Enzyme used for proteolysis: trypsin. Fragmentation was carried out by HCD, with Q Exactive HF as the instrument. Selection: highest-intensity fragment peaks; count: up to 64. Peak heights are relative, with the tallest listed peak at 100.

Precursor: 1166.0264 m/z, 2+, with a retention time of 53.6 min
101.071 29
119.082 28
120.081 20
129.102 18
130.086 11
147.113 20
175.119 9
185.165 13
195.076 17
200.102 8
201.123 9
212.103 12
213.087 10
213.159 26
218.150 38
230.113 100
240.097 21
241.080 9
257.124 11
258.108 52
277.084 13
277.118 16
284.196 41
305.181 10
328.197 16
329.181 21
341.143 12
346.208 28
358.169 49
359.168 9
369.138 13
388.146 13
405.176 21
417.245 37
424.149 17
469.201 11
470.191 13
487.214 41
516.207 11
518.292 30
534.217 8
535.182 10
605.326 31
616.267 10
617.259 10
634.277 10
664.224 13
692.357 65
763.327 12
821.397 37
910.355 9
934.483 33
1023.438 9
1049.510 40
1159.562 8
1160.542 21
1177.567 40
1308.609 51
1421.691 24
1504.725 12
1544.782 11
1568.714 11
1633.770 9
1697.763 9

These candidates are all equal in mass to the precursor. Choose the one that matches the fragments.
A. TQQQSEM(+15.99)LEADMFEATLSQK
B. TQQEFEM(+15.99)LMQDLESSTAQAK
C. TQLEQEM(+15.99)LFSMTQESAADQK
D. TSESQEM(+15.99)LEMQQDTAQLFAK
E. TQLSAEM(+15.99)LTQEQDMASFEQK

The answer is TQQEFEM(+15.99)LMQDLESSTAQAK, option B.

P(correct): 99%
Ions assigned:
m/z 147.113: y1
m/z 218.150: y2
m/z 346.208: y3
m/z 417.245: y4
m/z 518.292: y5
m/z 605.326: y6
m/z 692.357: y7
m/z 821.397: y8
m/z 934.483: y9
m/z 1049.510: y10
m/z 1177.567: y11
m/z 1308.609: y12
m/z 1421.691: y13
m/z 1568.714: y14
m/z 1697.763: y15
m/z 230.113: b2
m/z 358.169: b3
m/z 487.214: b4
m/z 634.277: b5
m/z 763.327: b6
m/z 910.355: b7
m/z 1023.438: b8
m/z 129.102: y1-H2O
m/z 130.086: y1-NH3
m/z 201.123: y2-NH3
m/z 328.197: y3-H2O
m/z 329.181: y3-NH3
m/z 1159.562: y11-H2O
m/z 1160.542: y11-NH3
m/z 1504.725: y14-CH4SO
m/z 1633.770: y15-CH4SO
m/z 212.103: b2-H2O
m/z 213.087: b2-NH3
m/z 341.143: b3-NH3
m/z 469.201: b4-H2O
m/z 470.191: b4-NH3
m/z 616.267: b5-H2O
m/z 617.259: b5-NH3
m/z 200.102: int AQ
m/z 240.097: int QE-H2O
m/z 257.124: int QQ
m/z 258.108: int QE
m/z 277.084: int EM(+15.99)
m/z 277.118: int EF
m/z 405.176: int QEF
m/z 534.217: int QEFE
m/z 101.071: Q immonium
m/z 120.081: F immonium